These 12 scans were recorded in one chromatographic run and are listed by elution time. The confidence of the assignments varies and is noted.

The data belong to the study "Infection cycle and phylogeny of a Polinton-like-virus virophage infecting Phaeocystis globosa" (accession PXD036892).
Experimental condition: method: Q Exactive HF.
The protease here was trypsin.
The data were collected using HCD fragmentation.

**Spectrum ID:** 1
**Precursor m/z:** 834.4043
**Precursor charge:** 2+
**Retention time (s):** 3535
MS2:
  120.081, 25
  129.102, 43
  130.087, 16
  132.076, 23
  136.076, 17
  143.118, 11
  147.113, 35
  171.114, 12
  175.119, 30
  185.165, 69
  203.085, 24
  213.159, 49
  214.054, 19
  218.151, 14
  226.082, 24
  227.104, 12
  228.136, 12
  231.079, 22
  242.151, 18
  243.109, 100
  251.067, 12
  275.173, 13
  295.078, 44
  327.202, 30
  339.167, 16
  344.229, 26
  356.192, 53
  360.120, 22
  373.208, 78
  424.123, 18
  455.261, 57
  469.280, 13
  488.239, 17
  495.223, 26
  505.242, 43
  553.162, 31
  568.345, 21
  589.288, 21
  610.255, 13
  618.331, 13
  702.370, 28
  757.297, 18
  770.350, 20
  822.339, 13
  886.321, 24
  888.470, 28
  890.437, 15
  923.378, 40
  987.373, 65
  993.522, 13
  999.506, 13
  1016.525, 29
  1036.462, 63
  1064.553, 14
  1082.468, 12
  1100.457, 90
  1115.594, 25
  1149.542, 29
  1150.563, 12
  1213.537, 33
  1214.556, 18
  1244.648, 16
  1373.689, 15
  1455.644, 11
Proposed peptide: VINQILTEM[Oxidation]DGM[Dioxidation]GAK
Probability: 90%
Chemical formula: C68H118N18O26S2; Monoisotopic mass: 1666.7906 Da; Precursor mass error: +2.1 ppm; Bonds covered: 11 of 14; Precursor neutral mass: 1666.794 Da
Labelled peaks: 1100.457 = y10 | 185.165 = a2 | 987.373 = y9 | 1036.462 = y10-64 | 455.261 = b4 | 356.192 = int INQ | 213.159 = b2 | 129.102 = y1-18 | 923.378 = y9-64 | 147.113 = y1 | 1213.537 = y11 | 327.202 = b3 | 1149.542 = y11-64 | 495.223 = y5 | 886.321 = y8 | 568.345 = b5 | 130.087 = y1-17 | 218.151 = y2 | 275.173 = y3 | 469.280 = int INQI | 610.255 = y6 | 1455.644 = y13

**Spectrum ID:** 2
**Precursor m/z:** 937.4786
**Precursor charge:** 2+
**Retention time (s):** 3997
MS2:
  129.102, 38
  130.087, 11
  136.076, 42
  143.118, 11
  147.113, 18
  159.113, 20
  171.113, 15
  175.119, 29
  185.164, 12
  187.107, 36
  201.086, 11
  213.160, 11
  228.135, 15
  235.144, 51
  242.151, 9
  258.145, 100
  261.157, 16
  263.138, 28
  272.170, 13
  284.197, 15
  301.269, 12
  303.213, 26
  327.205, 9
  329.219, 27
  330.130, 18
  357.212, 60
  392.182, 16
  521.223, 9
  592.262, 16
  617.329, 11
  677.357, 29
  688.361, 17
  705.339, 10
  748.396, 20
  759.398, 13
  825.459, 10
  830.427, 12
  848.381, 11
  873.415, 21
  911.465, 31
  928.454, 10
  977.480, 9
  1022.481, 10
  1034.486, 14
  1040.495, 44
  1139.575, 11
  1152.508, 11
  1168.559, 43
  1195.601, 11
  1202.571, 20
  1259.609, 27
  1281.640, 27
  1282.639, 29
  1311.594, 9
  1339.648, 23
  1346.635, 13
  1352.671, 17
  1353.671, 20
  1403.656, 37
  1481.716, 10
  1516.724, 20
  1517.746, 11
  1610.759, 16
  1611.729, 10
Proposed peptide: SVAVIGSGPAGM[Oxidation]AAADQLNK as its M+1 isotope
Probability: 99%
Chemical formula: C78H133N23O28S; Monoisotopic mass: 1871.9411 Da; Bonds covered: 15 of 19; Protein match: Glutamate synthase (PANT1444_LOCUS16656, A0A7S0F360); Residues: 193-212; Precursor neutral mass: 1872.943 Da (M+1 peak)
Labelled peaks: 258.145 = b3 | 357.212 = b4 | 129.102 = y1-18 | 1403.656 = y15 | 187.107 = b2 | 1282.639 = y14-64 | 329.219 = a4 | 1259.609 = y13 | 1202.571 = y12 | 1516.724 = y16 | 159.113 = a2 | 147.113 = y1 | 688.361 = y6 | 261.157 = y2 | 284.197 = int AVI | 1034.486 = y10 | 759.398 = y7 | 1346.635 = y14 | 830.427 = y8 | 1195.601 = y13-64 | 130.087 = y1-17 | 617.329 = y5 | 1481.716 = b17-18 | 928.454 = precursor-17^2 | 977.480 = y9

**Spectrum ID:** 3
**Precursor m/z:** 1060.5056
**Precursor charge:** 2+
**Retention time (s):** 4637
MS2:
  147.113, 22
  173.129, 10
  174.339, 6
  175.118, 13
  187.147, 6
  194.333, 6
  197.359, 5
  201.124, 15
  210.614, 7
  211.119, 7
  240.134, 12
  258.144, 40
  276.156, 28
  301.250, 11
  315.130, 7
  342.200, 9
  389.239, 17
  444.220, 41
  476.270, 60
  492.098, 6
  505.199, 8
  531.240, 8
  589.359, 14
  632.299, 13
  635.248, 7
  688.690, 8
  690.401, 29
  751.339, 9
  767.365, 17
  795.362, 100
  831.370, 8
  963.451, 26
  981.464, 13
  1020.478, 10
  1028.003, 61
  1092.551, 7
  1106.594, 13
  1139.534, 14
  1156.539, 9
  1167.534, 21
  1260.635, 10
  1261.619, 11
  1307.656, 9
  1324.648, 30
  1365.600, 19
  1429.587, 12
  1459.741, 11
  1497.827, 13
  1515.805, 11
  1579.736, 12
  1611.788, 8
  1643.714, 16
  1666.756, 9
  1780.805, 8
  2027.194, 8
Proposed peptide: ARTDSTYPAGFM[Oxidation]DTISIEK as its M+1 isotope
Probability: 99%
Chemical formula: C91H143N23O33S; Monoisotopic mass: 2117.9939 Da; Bonds covered: 12 of 18; Protein match: 40S ribosomal protein S4 (PANT1444_LOCUS15742, A0A7S0F2Y9); Residues: 86-104; Precursor neutral mass: 2118.997 Da (M+1 peak)
Labelled peaks: 795.362 = b7 | 1028.003 = precursor-64^2 | 476.270 = y4 | 444.220 = b4 | 258.144 = y2-18 | 1324.648 = y12 | 690.401 = y6 | 276.156 = y2 | 963.451 = b9 | 147.113 = y1 | 1167.534 = b11 | 1365.600 = b13-64 | 767.365 = a7 | 389.239 = y3 | 1643.714 = b15 | 201.124 = int IS | 1139.534 = y10-17 | 589.359 = y5 | 632.299 = b6 | 1579.736 = b15-64 | 1429.587 = b13 | 1020.478 = b10 | 173.129 = int IS-28 | 1156.539 = y10 | 1611.788 = y15-64 | 635.248 = int PAGFM[Oxidation]D | 1092.551 = y10-64 | 211.119 = b2-17

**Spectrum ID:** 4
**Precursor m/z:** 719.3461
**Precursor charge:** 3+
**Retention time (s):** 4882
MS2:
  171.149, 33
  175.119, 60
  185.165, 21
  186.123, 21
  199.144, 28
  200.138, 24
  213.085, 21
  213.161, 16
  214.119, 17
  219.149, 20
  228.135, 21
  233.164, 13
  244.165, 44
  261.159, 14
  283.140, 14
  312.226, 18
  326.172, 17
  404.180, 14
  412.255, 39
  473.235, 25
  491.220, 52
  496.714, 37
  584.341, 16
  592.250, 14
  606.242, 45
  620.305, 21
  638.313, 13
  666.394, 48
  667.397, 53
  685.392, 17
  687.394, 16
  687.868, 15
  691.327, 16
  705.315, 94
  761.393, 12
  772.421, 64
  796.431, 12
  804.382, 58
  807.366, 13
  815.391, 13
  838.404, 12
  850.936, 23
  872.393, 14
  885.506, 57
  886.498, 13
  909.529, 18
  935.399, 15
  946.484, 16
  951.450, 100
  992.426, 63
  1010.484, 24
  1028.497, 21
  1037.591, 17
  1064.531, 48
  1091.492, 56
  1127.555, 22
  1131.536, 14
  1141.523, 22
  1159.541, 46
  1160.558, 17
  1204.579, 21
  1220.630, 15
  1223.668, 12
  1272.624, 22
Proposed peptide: HYYQNTQGVIFVVDSNDR as its M+1 isotope
Probability: 99%
Chemical formula: C95H139N27O31; Monoisotopic mass: 2154.0130 Da; Bonds covered: 11 of 17; Precursor neutral mass: 2155.016 Da (M+1 peak)
Labelled peaks: 951.450 = y8 | 705.315 = y6 | 992.426 = b8 | 175.119 = y1 | 804.382 = y7 | 1091.492 = b9 | 491.220 = y4 | 1064.531 = y9 | 606.242 = y5 | 496.714 = b8^2 | 1204.579 = b10 | 1220.630 = y11 | 935.399 = b7 | 404.180 = b6^2 | 592.250 = b4

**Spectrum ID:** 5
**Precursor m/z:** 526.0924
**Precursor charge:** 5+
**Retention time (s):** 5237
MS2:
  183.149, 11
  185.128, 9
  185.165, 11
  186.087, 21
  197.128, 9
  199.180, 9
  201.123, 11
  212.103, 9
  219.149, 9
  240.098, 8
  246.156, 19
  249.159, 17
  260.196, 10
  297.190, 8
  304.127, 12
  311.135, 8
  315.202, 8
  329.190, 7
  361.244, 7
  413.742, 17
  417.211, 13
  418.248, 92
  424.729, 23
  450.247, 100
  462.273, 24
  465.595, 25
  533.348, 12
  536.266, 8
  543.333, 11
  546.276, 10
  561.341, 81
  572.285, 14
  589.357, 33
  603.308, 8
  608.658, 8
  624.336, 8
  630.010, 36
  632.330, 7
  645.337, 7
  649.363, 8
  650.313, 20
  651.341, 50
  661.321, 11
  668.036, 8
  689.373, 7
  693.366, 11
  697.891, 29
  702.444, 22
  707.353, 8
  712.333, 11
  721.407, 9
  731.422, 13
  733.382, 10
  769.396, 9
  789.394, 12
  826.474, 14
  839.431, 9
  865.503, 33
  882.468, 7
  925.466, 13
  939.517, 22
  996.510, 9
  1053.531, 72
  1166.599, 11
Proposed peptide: KSVFVIGATNRPDILDPAVM[Oxidation]RPGR as its M+1 isotope
Probability: 65%
Next best: KSVFVIGATNRPDILDPAVMRP[Oxidation]GR as its M+1 isotope [20%]
Protein match: Vesicle-fusing ATPase (PANT1444_LOCUS8170, A0A7S0HIX5); Residues: 607-630; Precursor neutral mass: 2625.426 Da (M+1 peak)
Labelled peaks under the best match: 450.247 = y8^2 | 418.248 = y8-64^2 | 561.341 = b5 | 651.341 = y18^3 | 462.273 = b4 | 939.517 = b18-17^2 | 533.348 = a5 | 543.333 = b5-18 | 996.510 = y9-18 | 608.658 = y16^3 | 297.190 = b3-18 | 315.202 = b3 | 329.190 = y3 | 882.468 = y8-17 | 632.330 = y5

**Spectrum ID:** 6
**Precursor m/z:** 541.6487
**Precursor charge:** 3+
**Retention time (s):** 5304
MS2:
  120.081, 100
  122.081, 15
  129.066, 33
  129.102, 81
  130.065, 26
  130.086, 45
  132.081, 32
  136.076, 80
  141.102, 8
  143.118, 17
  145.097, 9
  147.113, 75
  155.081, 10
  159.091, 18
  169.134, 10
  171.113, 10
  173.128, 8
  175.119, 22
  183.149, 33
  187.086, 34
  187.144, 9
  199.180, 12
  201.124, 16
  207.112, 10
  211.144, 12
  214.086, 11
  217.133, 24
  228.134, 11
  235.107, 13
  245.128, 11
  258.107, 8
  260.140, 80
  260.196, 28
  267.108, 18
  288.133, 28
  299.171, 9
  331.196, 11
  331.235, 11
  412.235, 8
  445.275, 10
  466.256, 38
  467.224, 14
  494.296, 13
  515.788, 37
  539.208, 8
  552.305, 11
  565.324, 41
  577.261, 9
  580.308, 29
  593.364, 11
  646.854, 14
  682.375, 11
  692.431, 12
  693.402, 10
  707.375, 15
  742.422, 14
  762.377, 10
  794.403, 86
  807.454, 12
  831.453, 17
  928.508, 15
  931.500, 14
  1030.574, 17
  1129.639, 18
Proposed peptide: R[Methyl]K[Methyl]TVTAMDVVYALK
Probability: 55%
Next best: R[Methyl]KTVTAMD[Methyl]VVYALK [15%]; RK[Methyl]TVTAMD[Methyl]VVYALK [10%]
Protein match: Histone H4 (PANT1444_LOCUS17313, A0A7S0NAG5); Residues: 79-92; Precursor neutral mass: 1621.924 Da
Labelled peaks under the best match: 129.102 = y1-18 | 136.076 = imm(Y) | 147.113 = y1 | 130.086 = y1-17 | 565.324 = b10^2 | 466.256 = b8^2 | 515.788 = b9^2 | 260.196 = y2 | 1129.639 = b10 | 1030.574 = b9 | 646.854 = b11^2 | 931.500 = b8 | 494.296 = y4 | 807.454 = y7 | 692.431 = y6 | 331.235 = y3 | 682.375 = b12^2 | 593.364 = y5

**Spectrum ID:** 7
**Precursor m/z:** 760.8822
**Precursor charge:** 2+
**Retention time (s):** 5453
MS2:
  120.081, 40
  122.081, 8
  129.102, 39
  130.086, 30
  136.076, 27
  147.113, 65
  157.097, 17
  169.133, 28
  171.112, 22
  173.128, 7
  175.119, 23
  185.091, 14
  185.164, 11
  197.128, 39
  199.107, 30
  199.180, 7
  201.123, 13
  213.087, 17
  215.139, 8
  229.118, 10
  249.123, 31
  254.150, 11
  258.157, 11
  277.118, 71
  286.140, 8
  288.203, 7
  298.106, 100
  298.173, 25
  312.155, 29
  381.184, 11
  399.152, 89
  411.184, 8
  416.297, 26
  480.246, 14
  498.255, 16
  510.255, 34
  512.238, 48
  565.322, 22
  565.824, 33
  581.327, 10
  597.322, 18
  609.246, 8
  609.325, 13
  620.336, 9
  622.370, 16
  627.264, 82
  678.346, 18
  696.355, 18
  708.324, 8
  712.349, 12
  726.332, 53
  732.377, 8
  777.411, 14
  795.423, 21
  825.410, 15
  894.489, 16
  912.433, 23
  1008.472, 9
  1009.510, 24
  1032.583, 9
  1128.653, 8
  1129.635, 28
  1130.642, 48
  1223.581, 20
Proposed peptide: VPTPDVSVVDLTC[Trioxidation]K
Probability: 55%
Next best: PVTPDVSVVDLTC[Trioxidation]K [35%]
Precursor neutral mass: 1519.750 Da
Labelled peaks under the best match: 298.106 = y2 | 399.152 = y3 | 627.264 = y5 | 147.113 = y1 | 726.332 = y6 | 512.238 = y4 | 197.128 = b2 | 129.102 = y1-18 | 510.255 = b5 | 199.107 = int PT | 130.086 = y1-17 | 312.155 = int PDV | 169.133 = a2 | 298.173 = b3 | 1009.510 = b10 | 912.433 = y8 | 171.112 = int PT-28 | 795.423 = b8 | 1223.581 = y11 | 696.355 = b7 | 597.322 = int PDVSVV | 678.346 = b7-18 | 213.087 = int PD | 894.489 = b9 | 498.255 = int PDVSV | 777.411 = b8-18 | 185.091 = int PD-28 | 201.123 = int DL-28 | 609.325 = b6 | 581.327 = a6 | 229.118 = int DL | 215.139 = int LT | 708.324 = y6-18 | 411.184 = int PTPD

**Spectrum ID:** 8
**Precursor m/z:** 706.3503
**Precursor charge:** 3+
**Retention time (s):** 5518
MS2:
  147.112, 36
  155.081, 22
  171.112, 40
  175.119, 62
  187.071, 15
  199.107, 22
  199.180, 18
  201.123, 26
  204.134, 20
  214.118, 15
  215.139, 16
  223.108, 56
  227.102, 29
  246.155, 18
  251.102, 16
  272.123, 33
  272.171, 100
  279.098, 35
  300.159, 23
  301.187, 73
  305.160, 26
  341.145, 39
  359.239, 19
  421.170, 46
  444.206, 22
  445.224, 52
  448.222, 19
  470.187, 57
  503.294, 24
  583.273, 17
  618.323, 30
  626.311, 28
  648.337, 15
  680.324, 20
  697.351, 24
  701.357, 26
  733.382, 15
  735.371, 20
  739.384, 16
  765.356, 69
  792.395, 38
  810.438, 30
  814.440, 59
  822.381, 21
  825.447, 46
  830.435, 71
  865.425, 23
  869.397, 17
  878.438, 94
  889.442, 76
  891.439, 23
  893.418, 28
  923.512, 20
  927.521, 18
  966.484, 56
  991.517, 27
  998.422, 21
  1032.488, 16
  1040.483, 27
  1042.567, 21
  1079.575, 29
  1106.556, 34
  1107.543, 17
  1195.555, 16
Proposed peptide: SGLGEISLPENEPGSSIM[Oxidation]PGK as its M+2 isotope
Probability: 90%
Chemical formula: C89H147N23O34S; Monoisotopic mass: 2114.0202 Da; Bonds covered: 9 of 20; Protein match: fumarate hydratase (PANT1444_LOCUS7463, A0A7S0HHY4); Residues: 333-353; Precursor neutral mass: 2116.029 Da (M+2 peak)
Labelled peaks: 889.442 = y9 | 301.187 = y3 | 445.224 = y9^2 | 825.447 = y9-64 | 792.395 = y8 | 147.112 = y1 | 626.311 = b7-18 | 444.206 = b5 | 735.371 = y7 | 204.134 = y2 | 448.222 = y4 | 648.337 = y6

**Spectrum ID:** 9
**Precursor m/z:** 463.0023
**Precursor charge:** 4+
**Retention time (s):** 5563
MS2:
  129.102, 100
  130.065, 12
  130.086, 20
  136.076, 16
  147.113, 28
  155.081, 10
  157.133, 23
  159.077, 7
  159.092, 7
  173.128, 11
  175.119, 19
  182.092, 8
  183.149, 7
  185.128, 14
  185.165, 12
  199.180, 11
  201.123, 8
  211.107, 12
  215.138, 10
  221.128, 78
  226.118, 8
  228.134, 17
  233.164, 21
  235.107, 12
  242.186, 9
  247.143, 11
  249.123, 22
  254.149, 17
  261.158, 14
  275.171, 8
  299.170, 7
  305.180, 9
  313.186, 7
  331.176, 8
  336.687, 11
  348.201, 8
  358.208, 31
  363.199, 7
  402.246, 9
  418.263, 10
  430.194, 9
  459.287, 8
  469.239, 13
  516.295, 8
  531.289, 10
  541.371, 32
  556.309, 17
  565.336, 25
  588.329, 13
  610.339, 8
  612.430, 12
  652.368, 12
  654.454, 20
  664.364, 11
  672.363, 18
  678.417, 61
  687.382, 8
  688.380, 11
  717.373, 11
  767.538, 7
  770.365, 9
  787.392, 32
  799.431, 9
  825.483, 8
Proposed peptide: VQALLKDFFN[Deamidated]GKEPNK
Probability: 90%
Chemical formula: C85H133N21O25; Monoisotopic mass: 1847.9781 Da; Precursor mass error: +1.1 ppm; Bonds covered: 7 of 15; Protein match: Uncharacterized protein (PANT1444_LOCUS8548, A0A7S0EII7); Residues: 386-401; Precursor neutral mass: 1847.980 Da
Labelled peaks: 129.102 = y1-18 | 787.392 = y7 | 358.208 = y3 | 147.113 = y1 | 130.086 = y1-17 | 672.363 = y6 | 228.134 = b2 | 261.158 = y2 | 469.239 = y4-18 | 211.107 = b2-17 | 336.687 = y6^2 | 430.194 = int N[Deamidated]GKE | 770.365 = y7-17 | 313.186 = int QAL | 299.170 = b3

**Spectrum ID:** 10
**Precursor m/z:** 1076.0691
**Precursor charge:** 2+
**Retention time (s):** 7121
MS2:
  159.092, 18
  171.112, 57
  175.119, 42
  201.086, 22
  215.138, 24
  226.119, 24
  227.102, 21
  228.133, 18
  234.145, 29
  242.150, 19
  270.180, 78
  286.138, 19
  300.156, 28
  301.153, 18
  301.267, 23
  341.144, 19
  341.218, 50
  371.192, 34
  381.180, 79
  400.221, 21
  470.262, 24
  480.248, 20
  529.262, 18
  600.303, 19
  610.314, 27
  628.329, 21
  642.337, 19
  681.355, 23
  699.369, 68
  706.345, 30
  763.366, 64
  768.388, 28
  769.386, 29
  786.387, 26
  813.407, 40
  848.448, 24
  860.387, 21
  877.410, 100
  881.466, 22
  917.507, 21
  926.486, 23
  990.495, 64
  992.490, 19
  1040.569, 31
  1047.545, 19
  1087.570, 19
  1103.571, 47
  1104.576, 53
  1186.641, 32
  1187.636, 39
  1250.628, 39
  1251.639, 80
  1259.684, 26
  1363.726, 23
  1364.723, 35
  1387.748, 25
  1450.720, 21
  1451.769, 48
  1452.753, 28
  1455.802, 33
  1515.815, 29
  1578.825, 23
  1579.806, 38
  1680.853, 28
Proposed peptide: AVVAETGASLFLINGPEVM[Oxidation]SK as its M+2 isotope
Probability: 99%
Chemical formula: C95H157N23O31S; Monoisotopic mass: 2148.1137 Da; Bonds covered: 17 of 20; Protein match: Vesicle-fusing ATPase (PANT1444_LOCUS8163, A0A7S0HIC7); Residues: 5-25; Precursor neutral mass: 2150.124 Da (M+2 peak)
Labelled peaks: 877.410 = y8 | 1251.639 = y11+i | 381.180 = y3 | 270.180 = b3 | 699.369 = b8 | 990.495 = y9 | 763.366 = y7 | 171.112 = b2 | 1104.576 = y10+i | 341.218 = b4 | 1103.571 = y10 | 813.407 = y8-64 | 1250.628 = y11 | 1187.636 = y11-64+i | 1364.723 = y12+i | 1186.641 = y11-64 | 706.345 = y6 | 769.386 = b9-18+i | 234.145 = y2 | 300.156 = int VAE | 768.388 = b9-18 | 610.314 = b7-18 | 786.387 = b9 | 470.262 = b5 | 681.355 = b8-18 | 1363.726 = y12 | 1578.825 = y15 | 881.466 = b10-18 | 201.086 = int AE | 227.102 = int PE | 860.387 = y8-17 | 628.329 = b7 | 480.248 = y4 | 228.133 = int IN

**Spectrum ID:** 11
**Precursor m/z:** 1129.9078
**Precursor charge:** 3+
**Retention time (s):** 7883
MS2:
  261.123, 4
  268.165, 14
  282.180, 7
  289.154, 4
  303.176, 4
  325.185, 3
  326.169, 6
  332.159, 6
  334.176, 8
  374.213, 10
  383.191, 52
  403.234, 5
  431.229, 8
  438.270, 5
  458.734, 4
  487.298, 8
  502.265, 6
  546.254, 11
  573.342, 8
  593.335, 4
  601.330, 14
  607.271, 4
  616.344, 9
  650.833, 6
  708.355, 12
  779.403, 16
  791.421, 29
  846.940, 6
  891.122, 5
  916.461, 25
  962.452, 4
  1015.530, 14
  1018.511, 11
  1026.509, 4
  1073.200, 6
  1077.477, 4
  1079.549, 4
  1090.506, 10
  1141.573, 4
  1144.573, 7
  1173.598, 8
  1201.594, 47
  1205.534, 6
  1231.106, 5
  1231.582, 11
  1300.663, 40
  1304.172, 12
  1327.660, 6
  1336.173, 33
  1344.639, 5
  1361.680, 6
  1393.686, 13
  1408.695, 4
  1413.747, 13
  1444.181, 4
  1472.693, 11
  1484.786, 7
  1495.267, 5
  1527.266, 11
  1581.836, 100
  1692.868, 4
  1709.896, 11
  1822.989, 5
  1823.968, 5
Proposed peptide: GIYPAVDPLDSTSTM[Oxidation]LQPAIVGEVHYEIAQR as its M+1 isotope
Probability: 99%
Chemical formula: C150H236N38O49S; Monoisotopic mass: 3385.6864 Da; Bonds covered: 23 of 30; Protein match: ATP synthase subunit beta, chloroplastic (atpB, R9ZU48); Residues: 343-373; Precursor neutral mass: 3386.702 Da (M+1 peak)
Labelled peaks: 1581.836 = y14 | 383.191 = int PAVD | 1201.594 = y10 | 1300.663 = y11 | 1336.173 = y24^2 | 791.421 = y14^2 | 916.461 = y7 | 779.403 = y6 | 1015.530 = y8 | 601.330 = b6 | 268.165 = int PAV | 1413.747 = y12 | 1393.686 = y25^2 | 1304.172 = y24-64^2 | 1527.266 = y28^2 | 1709.896 = y15 | 1018.511 = y28^3 | 374.213 = y3 | 616.344 = y5 | 1173.598 = y21^2 | 573.342 = a6 | 487.298 = y4 | 334.176 = b3 | 431.229 = b4 | 282.180 = int PAI | 1484.786 = y13 | 1144.573 = y9 | 1327.660 = y24-17^2 | 332.159 = int YPA | 650.833 = y11^2 | 502.265 = b5 | 846.940 = y15-17^2 | 1361.680 = y25-64^2 | 326.169 = int DPL | 1495.267 = y28-64^2 | 1822.989 = y16 | 438.270 = int PAIVG | 1231.106 = y22^2 | 403.234 = a4 | 458.734 = y7^2 | 1692.868 = y15-17 | 261.123 = int YP | 1079.549 = y19^2 | 303.176 = y2

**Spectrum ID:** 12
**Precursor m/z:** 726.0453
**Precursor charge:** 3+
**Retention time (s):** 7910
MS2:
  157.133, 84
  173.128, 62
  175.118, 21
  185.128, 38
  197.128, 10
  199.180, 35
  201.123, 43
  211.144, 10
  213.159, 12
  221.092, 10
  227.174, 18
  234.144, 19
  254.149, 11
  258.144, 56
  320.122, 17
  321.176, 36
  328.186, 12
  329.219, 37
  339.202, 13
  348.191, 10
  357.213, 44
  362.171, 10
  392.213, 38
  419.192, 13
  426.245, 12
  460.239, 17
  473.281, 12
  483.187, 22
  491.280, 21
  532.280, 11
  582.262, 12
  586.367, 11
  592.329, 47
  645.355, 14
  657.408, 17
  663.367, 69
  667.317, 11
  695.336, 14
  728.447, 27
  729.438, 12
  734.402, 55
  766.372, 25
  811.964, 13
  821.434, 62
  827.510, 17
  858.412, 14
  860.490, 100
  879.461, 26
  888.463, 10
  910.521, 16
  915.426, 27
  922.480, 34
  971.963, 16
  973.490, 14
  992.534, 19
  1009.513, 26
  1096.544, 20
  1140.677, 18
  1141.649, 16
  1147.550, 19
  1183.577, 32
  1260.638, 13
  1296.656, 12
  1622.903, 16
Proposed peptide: ALYGFDVLLSSSTSAATVASSK as its M+1 isotope
Probability: 99%
Chemical formula: C96H155N23O34; Monoisotopic mass: 2174.1107 Da; Bonds covered: 16 of 21; Precursor neutral mass: 2175.114 Da (M+1 peak)
Labelled peaks: 157.133 = a2 | 663.367 = y7 | 821.434 = y9 | 173.128 = int LS-28 | 258.144 = int VAS | 734.402 = y8 | 592.329 = y6 | 201.123 = int LS | 185.128 = b2 | 392.213 = y4 | 321.176 = y3 | 199.180 = int LL-28 | 922.480 = y10 | 1183.577 = y13 | 879.461 = b8 | 1009.513 = y11 | 766.372 = b7 | 483.187 = int YGFD | 491.280 = y5 | 1096.544 = y12 | 992.534 = b9 | 234.144 = y2 | 227.174 = int LL | 320.122 = int GFD | 645.355 = y7-18 | 419.192 = int GFDV | 1296.656 = y14 | 328.186 = int DVL | 213.159 = int VL | 362.171 = int FDV | 221.092 = int YG | 348.191 = b3